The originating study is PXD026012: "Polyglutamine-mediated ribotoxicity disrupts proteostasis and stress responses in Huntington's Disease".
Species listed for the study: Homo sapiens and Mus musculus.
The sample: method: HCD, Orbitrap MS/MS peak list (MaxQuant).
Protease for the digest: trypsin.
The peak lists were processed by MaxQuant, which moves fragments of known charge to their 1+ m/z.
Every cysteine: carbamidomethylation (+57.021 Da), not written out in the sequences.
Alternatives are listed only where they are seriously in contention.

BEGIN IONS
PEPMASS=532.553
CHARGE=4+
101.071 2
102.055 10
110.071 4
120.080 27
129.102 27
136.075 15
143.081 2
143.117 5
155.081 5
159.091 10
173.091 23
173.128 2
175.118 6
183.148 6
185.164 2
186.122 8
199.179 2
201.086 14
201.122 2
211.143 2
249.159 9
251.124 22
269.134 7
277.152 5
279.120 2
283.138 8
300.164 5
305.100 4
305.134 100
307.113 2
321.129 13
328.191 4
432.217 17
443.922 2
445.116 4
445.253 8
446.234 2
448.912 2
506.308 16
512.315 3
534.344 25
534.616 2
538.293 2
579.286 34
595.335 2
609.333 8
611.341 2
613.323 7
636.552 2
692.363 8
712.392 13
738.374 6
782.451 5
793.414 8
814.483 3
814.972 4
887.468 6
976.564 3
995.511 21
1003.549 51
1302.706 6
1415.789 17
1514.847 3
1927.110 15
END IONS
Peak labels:
1003.55  y8
579.29  y4
120.08  imm(F)
173.09  a2
432.22  y3
1415.79  y12
1927.11  y17
201.09  b2
712.39  b7
102.06  imm(E)
793.41  y6
692.36  y5
613.32  b6
175.12  y1
1302.71  y11
300.16  NGK internal
1514.85  y13
814.48  y14²⁺
101.07  imm(Q)
611.34  b12²⁺
Leading candidate: AENGKLVINGKPITIFQER
Certainty: near certain
Formula: C95H159N27O28 | Monoisotopic mass: 2126.1848 Da | Order not shown by the fragments: A1-E2, N3-K5, N9-K11, Q17-E18